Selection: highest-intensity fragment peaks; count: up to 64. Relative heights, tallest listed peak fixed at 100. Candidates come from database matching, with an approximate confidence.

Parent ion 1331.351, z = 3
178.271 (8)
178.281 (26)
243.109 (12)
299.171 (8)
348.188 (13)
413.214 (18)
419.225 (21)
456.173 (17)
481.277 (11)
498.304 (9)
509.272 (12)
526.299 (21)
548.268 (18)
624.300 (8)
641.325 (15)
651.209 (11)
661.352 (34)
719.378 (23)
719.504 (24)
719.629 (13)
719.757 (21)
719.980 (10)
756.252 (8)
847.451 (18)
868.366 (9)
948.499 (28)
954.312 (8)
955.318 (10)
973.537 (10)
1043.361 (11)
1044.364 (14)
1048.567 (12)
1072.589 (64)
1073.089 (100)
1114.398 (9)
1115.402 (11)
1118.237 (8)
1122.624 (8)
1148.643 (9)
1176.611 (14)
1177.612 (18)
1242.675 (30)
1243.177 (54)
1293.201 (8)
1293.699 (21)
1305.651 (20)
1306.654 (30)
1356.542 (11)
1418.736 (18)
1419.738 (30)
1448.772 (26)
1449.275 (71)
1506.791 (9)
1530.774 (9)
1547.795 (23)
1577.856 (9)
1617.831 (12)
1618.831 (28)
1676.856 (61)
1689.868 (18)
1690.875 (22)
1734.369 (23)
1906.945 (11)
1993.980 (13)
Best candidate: GLQNIDPENDPDVTPGSVPTGPTINTTIQDVNRYLLK (0.90)
Elemental formula: C173H279N47O61
Monoisotopic mass: 3991.0175 Da
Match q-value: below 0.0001
Fragment assignments:
178.271 (8) [unassigned]
178.281 (26) [unassigned]
243.109 (12) [unassigned]
299.171 (8) [b3]
348.188 (13) [unassigned]
413.214 (18) [b4]
419.225 (21) [unassigned]
456.173 (17) [DPEN internal]
481.277 (11) [unassigned]
498.304 (9) [a5]
509.272 (12) [b5-NH3]
526.299 (21) [b5]
548.268 (18) [unassigned]
624.300 (8) [b6-NH3]
641.325 (15) [b6]
651.209 (11) [unassigned]
661.352 (34) [unassigned]
719.378 (23) [unassigned]
719.504 (24) [unassigned]
719.629 (13) [unassigned]
719.757 (21) [unassigned]
719.980 (10) [unassigned]
756.252 (8) [unassigned]
847.451 (18) [unassigned]
868.366 (9) [unassigned]
948.499 (28) [unassigned]
954.312 (8) [unassigned]
955.318 (10) [unassigned]
973.537 (10) [y17 2+]
1043.361 (11) [unassigned]
1044.364 (14) [unassigned]
1048.567 (12) [unassigned]
1072.589 (64) [y19 2+]
1073.089 (100) [y19 2+ isotope]
1114.398 (9) [unassigned]
1115.402 (11) [unassigned]
1118.237 (8) [unassigned]
1122.624 (8) [unassigned]
1148.643 (9) [y9]
1176.611 (14) [unassigned]
1177.612 (18) [unassigned]
1242.675 (30) [y23 2+]
1243.177 (54) [y23 2+ isotope]
1293.201 (8) [y24 2+]
1293.699 (21) [y24 2+ isotope]
1305.651 (20) [unassigned]
1306.654 (30) [unassigned]
1356.542 (11) [unassigned]
1418.736 (18) [unassigned]
1419.738 (30) [unassigned]
1448.772 (26) [y27 2+]
1449.275 (71) [y27 2+ isotope]
1506.791 (9) [unassigned]
1530.774 (9) [unassigned]
1547.795 (23) [unassigned]
1577.856 (9) [y13]
1617.831 (12) [unassigned]
1618.831 (28) [y30-H2O 2+]
1676.856 (61) [unassigned]
1689.868 (18) [unassigned]
1690.875 (22) [unassigned]
1734.369 (23) [unassigned]
1906.945 (11) [unassigned]
1993.980 (13) [unassigned]

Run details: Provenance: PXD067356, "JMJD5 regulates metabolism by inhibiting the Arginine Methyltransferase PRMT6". The study covers Homo sapiens and Mus musculus. Sample details: genotype: JMJD5 catalytically dead mutant. The digest was prepared with trypsin. Instrument = Orbitrap Fusion Lumos; fragmentation = HCD.